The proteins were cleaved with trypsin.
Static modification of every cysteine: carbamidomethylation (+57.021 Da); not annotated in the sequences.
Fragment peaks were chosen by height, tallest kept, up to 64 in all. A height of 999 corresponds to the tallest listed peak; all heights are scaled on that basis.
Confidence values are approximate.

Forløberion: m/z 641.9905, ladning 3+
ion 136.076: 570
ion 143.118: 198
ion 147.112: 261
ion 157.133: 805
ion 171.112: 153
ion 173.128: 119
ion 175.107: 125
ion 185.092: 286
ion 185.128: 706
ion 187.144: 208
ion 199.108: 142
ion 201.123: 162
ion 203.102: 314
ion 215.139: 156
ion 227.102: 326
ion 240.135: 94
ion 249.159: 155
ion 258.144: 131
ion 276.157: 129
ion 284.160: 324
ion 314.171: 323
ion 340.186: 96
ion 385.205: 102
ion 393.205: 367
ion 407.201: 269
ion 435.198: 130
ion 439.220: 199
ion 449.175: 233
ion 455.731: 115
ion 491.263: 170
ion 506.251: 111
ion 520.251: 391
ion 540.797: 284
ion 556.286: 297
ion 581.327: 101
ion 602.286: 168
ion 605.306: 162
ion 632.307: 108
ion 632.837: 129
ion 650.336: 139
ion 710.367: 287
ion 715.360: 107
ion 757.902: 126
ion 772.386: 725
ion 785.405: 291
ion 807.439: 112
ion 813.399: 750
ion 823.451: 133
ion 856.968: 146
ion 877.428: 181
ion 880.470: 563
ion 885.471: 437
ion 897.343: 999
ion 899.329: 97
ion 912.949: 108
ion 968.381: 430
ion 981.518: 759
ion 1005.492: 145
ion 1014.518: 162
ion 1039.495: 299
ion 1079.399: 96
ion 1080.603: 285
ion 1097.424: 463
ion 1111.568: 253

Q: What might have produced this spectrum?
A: VAHREGYPEIGLYYEK, probability 99%

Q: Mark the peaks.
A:
136.08  Imm-Y
143.12  a2
147.11  y1
171.11  b2
258.14  y2-H2O
276.16  y2
340.19  internal-PEI
407.20  b7(2+)
439.22  y3
455.73  b8(2+)
520.25  b9(2+)
556.29  y9(2+)
602.29  y4
605.31  b11(2+)
650.34  b6
715.36  y5
772.39  y6
785.41  a7
813.40  b7
877.43  y14(2+)
885.47  y7
912.95  y15(2+)
1014.52  y8
1039.50  b9
1111.57  y9

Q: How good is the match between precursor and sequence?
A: The calculated m/z is 641.9915, so the error is -1.6 ppm.

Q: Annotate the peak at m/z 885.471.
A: The ion y7 accounts for m/z 885.471: the last 7 residues (IGLYYEK), charge 1+.

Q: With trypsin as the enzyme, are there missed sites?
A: 1 in total, after R4.

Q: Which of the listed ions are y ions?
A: y1, y2, y3, y4, y5, y6, y7, y8, y9, y14 and y15.